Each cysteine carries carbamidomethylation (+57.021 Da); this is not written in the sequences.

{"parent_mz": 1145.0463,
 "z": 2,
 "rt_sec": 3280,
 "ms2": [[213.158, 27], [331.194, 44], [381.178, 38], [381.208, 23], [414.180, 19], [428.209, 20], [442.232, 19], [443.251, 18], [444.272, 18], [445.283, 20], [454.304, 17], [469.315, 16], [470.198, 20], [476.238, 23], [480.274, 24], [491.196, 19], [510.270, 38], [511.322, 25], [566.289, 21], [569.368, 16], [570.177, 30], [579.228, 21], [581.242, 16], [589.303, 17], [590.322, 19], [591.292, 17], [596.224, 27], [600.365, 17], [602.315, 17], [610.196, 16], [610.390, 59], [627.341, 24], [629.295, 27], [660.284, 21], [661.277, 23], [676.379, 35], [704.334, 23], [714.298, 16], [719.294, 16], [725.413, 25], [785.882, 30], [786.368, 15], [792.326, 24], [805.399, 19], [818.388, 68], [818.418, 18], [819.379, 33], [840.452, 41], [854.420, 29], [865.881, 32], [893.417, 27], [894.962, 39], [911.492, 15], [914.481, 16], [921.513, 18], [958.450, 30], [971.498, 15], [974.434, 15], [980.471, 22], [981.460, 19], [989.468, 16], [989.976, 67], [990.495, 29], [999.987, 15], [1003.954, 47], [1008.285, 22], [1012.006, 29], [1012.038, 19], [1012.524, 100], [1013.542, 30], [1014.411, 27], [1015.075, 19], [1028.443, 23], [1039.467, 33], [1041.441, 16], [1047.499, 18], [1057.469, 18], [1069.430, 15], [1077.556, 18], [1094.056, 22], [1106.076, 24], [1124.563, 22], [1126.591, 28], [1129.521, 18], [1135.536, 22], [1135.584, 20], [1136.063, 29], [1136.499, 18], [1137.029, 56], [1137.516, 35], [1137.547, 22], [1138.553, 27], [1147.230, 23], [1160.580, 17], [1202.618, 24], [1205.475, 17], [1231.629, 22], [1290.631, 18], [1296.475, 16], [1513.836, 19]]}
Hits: unidentified

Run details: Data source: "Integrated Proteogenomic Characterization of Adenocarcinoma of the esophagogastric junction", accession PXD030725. The analysed material came from Homo sapiens. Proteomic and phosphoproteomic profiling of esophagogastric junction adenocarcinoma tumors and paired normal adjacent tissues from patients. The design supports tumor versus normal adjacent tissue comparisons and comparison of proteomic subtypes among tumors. Recorded for this sample: material: esophagogastric junction tissue. The sample was digested using trypsin. Measurements were performed with autoflex as the instrument.